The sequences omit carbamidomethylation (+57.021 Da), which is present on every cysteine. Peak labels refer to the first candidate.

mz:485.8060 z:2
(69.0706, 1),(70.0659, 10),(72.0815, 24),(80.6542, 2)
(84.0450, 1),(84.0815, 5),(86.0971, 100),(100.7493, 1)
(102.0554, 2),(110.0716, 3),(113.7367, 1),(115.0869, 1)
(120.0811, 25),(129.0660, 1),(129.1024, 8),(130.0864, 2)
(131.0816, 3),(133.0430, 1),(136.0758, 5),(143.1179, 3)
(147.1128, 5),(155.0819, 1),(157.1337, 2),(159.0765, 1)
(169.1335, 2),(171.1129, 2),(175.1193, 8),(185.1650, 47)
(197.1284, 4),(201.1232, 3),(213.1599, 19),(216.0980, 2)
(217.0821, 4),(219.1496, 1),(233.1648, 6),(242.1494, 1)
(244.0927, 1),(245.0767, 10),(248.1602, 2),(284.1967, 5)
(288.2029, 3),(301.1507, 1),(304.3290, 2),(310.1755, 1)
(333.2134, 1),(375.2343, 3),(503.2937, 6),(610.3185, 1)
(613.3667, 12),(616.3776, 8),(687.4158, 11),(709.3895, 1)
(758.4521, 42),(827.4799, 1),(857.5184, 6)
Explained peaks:
72.08: Imm-V
84.05: Imm-Q-NH3
86.10: Imm-L/I
143.12: int(VA-CO)
171.11: int(VA)
175.12: y1+
185.17: a2+
201.12: int(SI)
213.16: b2+
216.10: int(QS)
242.15: int(LQ)
284.20: b3+
288.20: y2+
375.23: y3+
503.29: y4+
616.38: y5+
687.42: y6+
758.45: y7+
857.52: y8+
Ranking:
1) IVAALQSIR, probability 99%
Mods: none
Chemical formula: C43H79N13O12
Monoisotopic mass: 969.5971 Da
Error: +0.3 ppm
Intensity explained: 69%
Order not shown by the fragments: none

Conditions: The protein sample was treated with trypsin for digestion. Measured on Q Exactive.